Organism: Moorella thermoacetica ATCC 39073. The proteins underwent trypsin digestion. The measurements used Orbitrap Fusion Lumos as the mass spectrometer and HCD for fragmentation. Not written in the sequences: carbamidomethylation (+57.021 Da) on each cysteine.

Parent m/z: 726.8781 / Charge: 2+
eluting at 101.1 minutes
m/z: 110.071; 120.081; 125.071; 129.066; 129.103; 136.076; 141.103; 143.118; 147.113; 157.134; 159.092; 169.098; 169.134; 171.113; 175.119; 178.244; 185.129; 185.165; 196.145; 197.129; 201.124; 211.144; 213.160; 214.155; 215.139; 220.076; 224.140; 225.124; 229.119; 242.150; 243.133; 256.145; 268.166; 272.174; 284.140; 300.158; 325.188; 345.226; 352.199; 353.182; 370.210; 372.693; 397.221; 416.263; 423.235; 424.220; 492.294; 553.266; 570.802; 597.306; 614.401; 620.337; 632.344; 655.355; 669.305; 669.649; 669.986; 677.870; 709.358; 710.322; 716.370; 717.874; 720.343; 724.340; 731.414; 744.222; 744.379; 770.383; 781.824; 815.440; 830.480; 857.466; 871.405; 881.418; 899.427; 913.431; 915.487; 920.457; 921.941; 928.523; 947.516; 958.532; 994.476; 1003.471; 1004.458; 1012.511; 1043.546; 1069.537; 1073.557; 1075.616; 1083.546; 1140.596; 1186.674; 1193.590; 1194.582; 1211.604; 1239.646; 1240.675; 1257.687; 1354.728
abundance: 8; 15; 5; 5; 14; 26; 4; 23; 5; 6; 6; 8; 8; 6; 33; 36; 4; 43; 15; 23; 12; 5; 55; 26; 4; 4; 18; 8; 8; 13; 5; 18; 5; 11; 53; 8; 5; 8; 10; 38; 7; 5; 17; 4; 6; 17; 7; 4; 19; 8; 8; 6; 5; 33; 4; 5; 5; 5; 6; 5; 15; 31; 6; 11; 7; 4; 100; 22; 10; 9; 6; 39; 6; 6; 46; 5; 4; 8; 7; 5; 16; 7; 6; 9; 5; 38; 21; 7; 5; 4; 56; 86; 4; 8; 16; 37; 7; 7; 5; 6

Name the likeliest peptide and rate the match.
{"QLQALEDYFGLR": "99%"}

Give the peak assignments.
175.119 y1; 345.226 y3; 492.294 y4; 655.355 y5; 770.383 y6; 899.427 y7; 1012.511 y8; 1083.546 y9; 1211.604 y10; 242.150 b2; 370.210 b3; 881.418 y7-H2O; 1193.590 y10-H2O; 1194.582 y10-NH3; 597.306 y10-H2O++; 224.140 b2-H2O; 225.124 b2-NH3; 352.199 b3-H2O; 353.182 b3-NH3; 423.235 b4-H2O; 424.220 b4-NH3; 214.155 a2; 717.874 p-H2O++; 120.081 immonium F; 136.076 immonium Y
Further peaks fit a co-eluting peptide: VIVPWLPNNFPR, charge 2, m/z 726.41; its peaks: 213.160 b2; 272.174 y2; 744.379 y6; 857.466 y7; 1043.546 y8; 1140.596 y9